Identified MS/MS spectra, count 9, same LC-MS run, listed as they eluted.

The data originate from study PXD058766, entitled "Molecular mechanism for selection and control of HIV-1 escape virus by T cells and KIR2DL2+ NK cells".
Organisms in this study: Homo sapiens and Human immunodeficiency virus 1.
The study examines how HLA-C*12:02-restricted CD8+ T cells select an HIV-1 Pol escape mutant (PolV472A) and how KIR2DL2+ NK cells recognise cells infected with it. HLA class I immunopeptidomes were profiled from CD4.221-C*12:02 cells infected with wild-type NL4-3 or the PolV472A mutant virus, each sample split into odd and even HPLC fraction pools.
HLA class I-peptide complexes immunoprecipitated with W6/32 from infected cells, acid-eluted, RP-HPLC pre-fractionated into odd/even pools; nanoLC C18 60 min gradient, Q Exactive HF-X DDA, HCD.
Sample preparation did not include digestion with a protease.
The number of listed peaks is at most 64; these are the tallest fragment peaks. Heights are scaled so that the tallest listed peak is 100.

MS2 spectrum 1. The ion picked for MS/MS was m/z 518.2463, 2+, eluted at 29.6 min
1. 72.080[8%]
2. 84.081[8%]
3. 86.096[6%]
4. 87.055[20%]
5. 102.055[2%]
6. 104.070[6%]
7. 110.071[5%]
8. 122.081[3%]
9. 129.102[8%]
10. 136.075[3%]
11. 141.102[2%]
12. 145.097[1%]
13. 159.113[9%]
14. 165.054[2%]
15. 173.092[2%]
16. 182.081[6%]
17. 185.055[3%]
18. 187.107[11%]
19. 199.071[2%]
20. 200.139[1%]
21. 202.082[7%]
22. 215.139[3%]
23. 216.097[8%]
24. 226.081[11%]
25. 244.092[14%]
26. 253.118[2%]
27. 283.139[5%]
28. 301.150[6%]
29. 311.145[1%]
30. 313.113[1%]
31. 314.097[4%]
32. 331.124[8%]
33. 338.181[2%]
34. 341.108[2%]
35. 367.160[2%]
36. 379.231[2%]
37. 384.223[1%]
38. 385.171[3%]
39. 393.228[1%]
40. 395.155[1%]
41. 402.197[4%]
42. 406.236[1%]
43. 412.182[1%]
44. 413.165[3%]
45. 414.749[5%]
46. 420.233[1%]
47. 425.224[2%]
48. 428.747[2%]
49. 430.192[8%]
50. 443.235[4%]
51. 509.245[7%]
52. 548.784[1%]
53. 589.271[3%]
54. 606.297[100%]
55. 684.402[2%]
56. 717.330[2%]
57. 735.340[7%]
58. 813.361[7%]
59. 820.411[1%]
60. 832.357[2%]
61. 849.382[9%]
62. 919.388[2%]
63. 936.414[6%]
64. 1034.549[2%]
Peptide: VSNEPGNRY
Match probability: 0.99
Formula: C43H66N14O16
Source protein: CCR4-NOT transcription complex subunit 1 (CNOT1, A5YKK6)
Organism: Homo sapiens
Stretches of unproven order: G6-N7
Peak assignments:
m/z 606.297: y5
m/z 87.055: immonium N
m/z 244.092: int(NE)
m/z 187.107: b2
m/z 226.081: int(NE-H2O)
m/z 159.113: a2
m/z 849.382: y7
m/z 216.097: int(NE-CO)
m/z 331.124: int(SNE)
m/z 430.192: b4
m/z 72.080: immonium V
m/z 202.082: int(SN)
m/z 509.245: y4
m/z 735.340: y6
m/z 936.414: y8
m/z 301.150: b3
m/z 182.081: y1
m/z 283.139: b3-H2O
m/z 402.197: a4
m/z 136.075: immonium Y
m/z 589.271: y5-NH3
m/z 413.165: b4-NH3
m/z 919.388: y8-NH3
m/z 717.330: y6-H2O
m/z 425.224: int(PGNR)
m/z 102.055: immonium E
m/z 338.181: y2
m/z 832.357: y7-NH3
m/z 412.182: b4-H2O
m/z 313.113: int(SNE-H2O)

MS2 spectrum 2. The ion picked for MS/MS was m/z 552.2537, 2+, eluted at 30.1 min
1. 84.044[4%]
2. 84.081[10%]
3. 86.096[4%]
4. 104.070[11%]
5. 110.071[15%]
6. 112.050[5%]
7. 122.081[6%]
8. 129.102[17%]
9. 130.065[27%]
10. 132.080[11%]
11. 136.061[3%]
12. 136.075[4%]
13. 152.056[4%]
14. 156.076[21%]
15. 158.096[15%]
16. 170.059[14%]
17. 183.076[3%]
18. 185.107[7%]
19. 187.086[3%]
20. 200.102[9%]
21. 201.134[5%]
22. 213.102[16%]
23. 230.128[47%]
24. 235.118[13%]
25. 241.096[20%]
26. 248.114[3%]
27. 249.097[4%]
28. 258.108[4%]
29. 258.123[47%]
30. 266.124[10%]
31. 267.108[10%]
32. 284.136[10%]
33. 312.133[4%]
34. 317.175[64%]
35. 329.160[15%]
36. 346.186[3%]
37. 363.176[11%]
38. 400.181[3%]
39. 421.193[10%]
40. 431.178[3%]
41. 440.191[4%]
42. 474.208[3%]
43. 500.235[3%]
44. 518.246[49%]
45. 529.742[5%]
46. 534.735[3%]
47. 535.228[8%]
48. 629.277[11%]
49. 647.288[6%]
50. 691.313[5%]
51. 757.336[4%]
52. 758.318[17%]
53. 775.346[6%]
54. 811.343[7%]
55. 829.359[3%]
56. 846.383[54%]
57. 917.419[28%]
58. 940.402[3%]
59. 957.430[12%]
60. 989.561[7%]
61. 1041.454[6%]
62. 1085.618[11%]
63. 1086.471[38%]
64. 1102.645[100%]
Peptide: WAAQEQELE
Match probability: 0.98
Formula: C48H70N12O18
Source protein: Coiled-coil domain-containing protein 22 (CCDC22, O60826)
Organism: Homo sapiens
Stretches of unproven order: Q6-E9
Peak assignments:
m/z 846.383: y7
m/z 518.246: y4
m/z 258.123: b2
m/z 230.128: a2
m/z 917.419: y8
m/z 758.318: y6-NH3
m/z 329.160: b3
m/z 629.277: y5-H2O
m/z 775.346: y6
m/z 647.288: y5
m/z 440.191: b4-NH3
m/z 86.096: immonium L/I
m/z 757.336: y6-H2O
m/z 84.044: immonium E-H2O
m/z 500.235: y4-H2O
m/z 829.359: y7-NH3
m/z 400.181: int(AAQE)

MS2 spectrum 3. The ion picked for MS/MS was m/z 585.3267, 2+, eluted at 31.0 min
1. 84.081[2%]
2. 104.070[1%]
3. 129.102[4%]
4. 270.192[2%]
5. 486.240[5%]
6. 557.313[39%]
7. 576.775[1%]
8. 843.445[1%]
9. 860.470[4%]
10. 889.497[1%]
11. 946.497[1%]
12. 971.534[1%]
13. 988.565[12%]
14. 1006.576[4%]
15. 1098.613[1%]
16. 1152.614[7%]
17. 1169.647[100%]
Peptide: RARYLAEKY
Match probability: 0.90
Formula: C53H84N16O14
Source protein: Elongation factor 2 (EEF2, P13639)
Organism: Homo sapiens
Stretches of unproven order: R1-E7
Peak assignments:
m/z 1169.647: precursor
m/z 988.565: b8
m/z 860.470: b7
m/z 84.081: immonium K-NH3
m/z 971.534: b8-NH3
m/z 843.445: b7-NH3

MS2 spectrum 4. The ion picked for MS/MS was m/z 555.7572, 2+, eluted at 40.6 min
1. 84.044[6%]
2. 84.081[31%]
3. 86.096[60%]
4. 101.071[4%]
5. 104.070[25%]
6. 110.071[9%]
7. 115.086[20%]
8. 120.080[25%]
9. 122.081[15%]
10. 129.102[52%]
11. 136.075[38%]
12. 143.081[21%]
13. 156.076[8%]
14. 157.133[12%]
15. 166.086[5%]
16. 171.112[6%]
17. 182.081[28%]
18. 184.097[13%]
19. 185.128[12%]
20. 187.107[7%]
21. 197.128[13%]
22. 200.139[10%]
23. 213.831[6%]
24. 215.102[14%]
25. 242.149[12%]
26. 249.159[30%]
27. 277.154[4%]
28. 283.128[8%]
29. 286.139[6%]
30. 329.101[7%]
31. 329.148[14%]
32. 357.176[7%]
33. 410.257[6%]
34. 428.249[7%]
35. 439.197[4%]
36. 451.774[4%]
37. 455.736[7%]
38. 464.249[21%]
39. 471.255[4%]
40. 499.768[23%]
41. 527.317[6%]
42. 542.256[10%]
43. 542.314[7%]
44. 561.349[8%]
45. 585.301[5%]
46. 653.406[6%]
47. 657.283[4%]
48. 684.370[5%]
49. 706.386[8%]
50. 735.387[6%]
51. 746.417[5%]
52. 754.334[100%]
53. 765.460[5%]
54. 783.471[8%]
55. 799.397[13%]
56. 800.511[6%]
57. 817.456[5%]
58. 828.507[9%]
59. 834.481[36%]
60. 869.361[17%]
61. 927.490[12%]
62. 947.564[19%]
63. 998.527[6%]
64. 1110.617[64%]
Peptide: AAVDPDSGLEH
Match probability: 0.99
Formula: C46H71N13O19
Source protein: Poly [ADP-ribose] polymerase 1 (PARP1, P09874)
Organism: Homo sapiens
Stretches of unproven order: S7-E10
Peak assignments:
m/z 754.334: y7
m/z 86.096: immonium L/I
m/z 143.081: b2
m/z 115.086: a2
m/z 869.361: y8
m/z 329.148: y6 2+
m/z 242.149: b3
m/z 542.256: y5
m/z 110.071: immonium H
m/z 156.076: y1
m/z 357.176: b4
m/z 286.139: int(AVD)
m/z 84.044: immonium E-H2O
m/z 657.283: y6

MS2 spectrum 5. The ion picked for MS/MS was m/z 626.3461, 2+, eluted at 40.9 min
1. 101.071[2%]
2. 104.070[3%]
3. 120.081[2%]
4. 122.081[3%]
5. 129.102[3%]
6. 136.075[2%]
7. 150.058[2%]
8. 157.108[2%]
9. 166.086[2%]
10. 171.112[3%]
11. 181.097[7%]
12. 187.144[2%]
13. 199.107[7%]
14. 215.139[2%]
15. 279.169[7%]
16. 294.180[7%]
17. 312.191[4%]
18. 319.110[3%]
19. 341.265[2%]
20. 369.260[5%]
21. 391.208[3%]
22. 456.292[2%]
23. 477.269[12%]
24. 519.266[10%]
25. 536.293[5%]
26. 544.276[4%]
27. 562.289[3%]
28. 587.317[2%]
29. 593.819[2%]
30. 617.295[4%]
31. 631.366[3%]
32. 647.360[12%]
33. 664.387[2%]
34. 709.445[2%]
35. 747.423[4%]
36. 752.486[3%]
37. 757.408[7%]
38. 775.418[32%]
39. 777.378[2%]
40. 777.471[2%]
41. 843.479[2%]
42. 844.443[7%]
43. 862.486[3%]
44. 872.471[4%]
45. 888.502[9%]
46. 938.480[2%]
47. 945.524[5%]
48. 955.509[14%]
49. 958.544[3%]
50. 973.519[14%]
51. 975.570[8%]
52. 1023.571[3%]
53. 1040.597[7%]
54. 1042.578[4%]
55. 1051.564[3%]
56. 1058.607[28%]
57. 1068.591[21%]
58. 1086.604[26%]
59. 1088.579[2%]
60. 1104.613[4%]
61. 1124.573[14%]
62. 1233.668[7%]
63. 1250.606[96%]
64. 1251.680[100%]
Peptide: RAYQKQPTIF
Match probability: 0.99
Formula: C58H90N16O15
Source protein: Small ribosomal subunit protein uS17 (RPS11, P62280)
Organism: Homo sapiens
Stretches of unproven order: R1-Y3
Peak assignments:
m/z 1251.680: precursor
m/z 775.418: b6
m/z 1058.607: a9
m/z 1086.604: b9
m/z 1068.591: b9-H2O
m/z 955.509: b8-H2O
m/z 973.519: b8
m/z 647.360: b5
m/z 477.269: y4
m/z 519.266: b4
m/z 279.169: y2
m/z 757.408: b6-H2O
m/z 294.180: int(PTI-H2O)
m/z 945.524: a8
m/z 747.423: a6
m/z 312.191: int(PTI)
m/z 872.471: b7
m/z 391.208: b3
m/z 120.081: immonium F
m/z 101.071: immonium Q
m/z 587.317: y5-H2O
m/z 166.086: y1
m/z 136.075: immonium Y

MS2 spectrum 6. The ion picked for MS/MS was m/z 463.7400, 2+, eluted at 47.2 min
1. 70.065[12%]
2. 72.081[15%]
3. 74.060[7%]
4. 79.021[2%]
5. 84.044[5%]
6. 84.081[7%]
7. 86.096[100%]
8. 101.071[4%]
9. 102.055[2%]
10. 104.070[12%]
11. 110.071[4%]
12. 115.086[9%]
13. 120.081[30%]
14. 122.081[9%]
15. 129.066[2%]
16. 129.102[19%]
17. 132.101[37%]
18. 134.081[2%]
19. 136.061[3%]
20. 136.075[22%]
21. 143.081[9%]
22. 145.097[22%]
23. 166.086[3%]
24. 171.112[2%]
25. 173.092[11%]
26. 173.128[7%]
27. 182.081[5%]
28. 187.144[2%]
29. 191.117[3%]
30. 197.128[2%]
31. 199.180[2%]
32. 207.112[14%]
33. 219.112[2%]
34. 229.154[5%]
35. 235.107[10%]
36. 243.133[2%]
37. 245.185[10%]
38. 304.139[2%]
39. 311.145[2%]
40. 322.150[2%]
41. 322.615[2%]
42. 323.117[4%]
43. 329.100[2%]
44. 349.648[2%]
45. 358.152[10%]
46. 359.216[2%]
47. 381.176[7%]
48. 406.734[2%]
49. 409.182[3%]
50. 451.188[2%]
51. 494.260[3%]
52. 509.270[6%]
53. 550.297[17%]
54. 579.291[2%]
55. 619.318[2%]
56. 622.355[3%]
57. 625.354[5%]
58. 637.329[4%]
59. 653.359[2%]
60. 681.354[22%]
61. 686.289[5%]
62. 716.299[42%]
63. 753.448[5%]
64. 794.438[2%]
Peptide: AAFSPSHPL
Match probability: 0.95
Formula: C43H63N11O12
Source protein: Calmodulin-regulated spectrin-associated protein 1 (CAMSAP1, Q5T5Y3)
Organism: Homo sapiens
Stretches of unproven order: P5-H7
Peak assignments:
m/z 86.096: immonium L/I
m/z 132.101: y1
m/z 120.081: immonium F
m/z 550.297: y5
m/z 70.065: immonium P
m/z 115.086: a2
m/z 143.081: b2
m/z 229.154: y2
m/z 637.329: y6
m/z 110.071: immonium H
m/z 409.182: int(SPSH)
m/z 619.318: y6-H2O
m/z 322.150: int(PSH)
m/z 304.139: int(PSH-H2O)

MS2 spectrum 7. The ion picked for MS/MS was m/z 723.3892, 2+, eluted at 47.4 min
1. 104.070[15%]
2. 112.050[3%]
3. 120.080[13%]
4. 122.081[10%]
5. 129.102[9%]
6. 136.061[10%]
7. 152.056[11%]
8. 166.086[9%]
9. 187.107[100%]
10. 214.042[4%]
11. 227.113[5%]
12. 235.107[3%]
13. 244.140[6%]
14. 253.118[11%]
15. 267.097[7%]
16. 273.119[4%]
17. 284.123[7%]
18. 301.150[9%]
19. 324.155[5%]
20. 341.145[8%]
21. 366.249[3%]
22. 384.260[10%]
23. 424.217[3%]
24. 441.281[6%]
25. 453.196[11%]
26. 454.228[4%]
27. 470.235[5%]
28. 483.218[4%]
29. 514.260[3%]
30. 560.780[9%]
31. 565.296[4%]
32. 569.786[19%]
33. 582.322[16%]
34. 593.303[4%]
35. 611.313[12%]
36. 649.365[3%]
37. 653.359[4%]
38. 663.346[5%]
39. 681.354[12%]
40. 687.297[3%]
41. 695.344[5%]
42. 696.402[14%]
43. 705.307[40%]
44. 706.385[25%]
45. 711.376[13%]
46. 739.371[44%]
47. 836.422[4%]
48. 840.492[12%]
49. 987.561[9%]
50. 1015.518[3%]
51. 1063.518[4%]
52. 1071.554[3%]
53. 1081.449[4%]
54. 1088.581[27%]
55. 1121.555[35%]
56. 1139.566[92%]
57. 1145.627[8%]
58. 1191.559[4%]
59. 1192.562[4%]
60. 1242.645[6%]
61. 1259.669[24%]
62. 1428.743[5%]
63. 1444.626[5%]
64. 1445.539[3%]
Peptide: KVIQAQTAFSANPA
Match probability: 0.90
Formula: C64H104N18O20
Source protein: Syntenin-1 (SDCBP, O00560)
Organism: Homo sapiens
Stretches of unproven order: K1-A8, S10-A11, P13-A14
Peak assignments:
m/z 187.107: y2
m/z 1259.669: b12
m/z 120.080: immonium F
m/z 840.492: b8
m/z 301.150: y3
m/z 987.561: b9
m/z 1145.627: b11
m/z 284.123: y3-NH3
m/z 1242.645: b12-NH3
m/z 273.119: int(SAN)

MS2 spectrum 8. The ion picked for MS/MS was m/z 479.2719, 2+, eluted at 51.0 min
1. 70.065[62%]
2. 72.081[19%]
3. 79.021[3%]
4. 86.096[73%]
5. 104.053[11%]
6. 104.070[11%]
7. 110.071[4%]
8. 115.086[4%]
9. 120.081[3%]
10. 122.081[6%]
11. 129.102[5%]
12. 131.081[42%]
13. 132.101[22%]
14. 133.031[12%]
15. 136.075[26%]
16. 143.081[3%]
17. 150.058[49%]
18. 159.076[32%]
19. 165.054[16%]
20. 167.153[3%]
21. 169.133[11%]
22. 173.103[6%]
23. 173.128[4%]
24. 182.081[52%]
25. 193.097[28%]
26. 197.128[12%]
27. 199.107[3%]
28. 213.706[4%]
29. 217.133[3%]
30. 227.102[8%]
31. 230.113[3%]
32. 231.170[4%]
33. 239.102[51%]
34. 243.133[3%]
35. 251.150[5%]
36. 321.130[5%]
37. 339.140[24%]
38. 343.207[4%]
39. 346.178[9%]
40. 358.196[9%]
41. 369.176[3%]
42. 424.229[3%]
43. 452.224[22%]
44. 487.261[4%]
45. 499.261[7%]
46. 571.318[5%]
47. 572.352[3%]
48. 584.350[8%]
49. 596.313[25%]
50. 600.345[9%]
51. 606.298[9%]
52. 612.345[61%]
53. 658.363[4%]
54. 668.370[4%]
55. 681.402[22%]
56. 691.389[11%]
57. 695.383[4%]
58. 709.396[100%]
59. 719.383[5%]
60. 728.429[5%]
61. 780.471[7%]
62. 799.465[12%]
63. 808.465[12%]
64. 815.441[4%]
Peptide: SAATRIPEL
Match probability: 0.98
Formula: C41H72N12O14
Source protein: Zinc finger protein ZPR1 (ZPR1, O75312)
Organism: Homo sapiens
Stretches of unproven order: S1-A2, T4-R5, P7-E8
Peak assignments:
m/z 86.096: immonium L/I
m/z 70.065: immonium P
m/z 131.081: a2
m/z 159.076: b2
m/z 132.101: y1
m/z 799.465: y7
m/z 358.196: y3
m/z 600.345: b6
m/z 728.429: y6
m/z 487.261: b5
m/z 230.113: b3
m/z 572.352: a6
m/z 243.133: y2-H2O

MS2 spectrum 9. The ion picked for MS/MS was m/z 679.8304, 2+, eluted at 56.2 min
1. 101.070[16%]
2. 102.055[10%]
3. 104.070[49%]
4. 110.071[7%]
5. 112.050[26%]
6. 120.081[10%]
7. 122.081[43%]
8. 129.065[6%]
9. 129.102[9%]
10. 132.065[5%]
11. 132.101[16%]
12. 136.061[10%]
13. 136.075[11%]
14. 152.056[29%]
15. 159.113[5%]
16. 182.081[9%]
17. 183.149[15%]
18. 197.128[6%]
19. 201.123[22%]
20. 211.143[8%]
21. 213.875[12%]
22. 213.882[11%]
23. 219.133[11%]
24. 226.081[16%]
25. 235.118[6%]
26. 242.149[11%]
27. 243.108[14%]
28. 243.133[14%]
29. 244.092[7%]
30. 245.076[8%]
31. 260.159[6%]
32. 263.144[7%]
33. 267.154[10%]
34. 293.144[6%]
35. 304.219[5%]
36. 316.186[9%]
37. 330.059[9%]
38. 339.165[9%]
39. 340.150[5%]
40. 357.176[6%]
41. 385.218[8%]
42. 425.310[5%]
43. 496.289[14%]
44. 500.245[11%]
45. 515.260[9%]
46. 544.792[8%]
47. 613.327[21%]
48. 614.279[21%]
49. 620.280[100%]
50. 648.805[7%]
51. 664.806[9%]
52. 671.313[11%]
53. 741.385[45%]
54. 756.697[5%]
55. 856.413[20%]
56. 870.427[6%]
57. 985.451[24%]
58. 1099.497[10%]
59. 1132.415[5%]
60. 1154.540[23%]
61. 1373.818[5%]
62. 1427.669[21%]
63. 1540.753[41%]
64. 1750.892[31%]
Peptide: DIRDIQDENQL
Match probability: 0.99
Formula: C55H91N17O23
Source protein: Syntaxin-11 (STX11, O75558)
Organism: Homo sapiens
Stretches of unproven order: D1-R3
Peak assignments:
m/z 741.385: b6
m/z 985.451: b8
m/z 201.123: a2
m/z 614.279: b10 2+
m/z 613.327: b5
m/z 856.413: b7
m/z 132.101: y1
m/z 101.070: immonium Q
m/z 243.133: y2-NH3
m/z 242.149: y2-H2O
m/z 671.313: precursor-NH3 2+
m/z 500.245: b4
m/z 102.055: immonium E
m/z 1099.497: b9
m/z 385.218: b3
m/z 357.176: y3-NH3
m/z 260.159: y2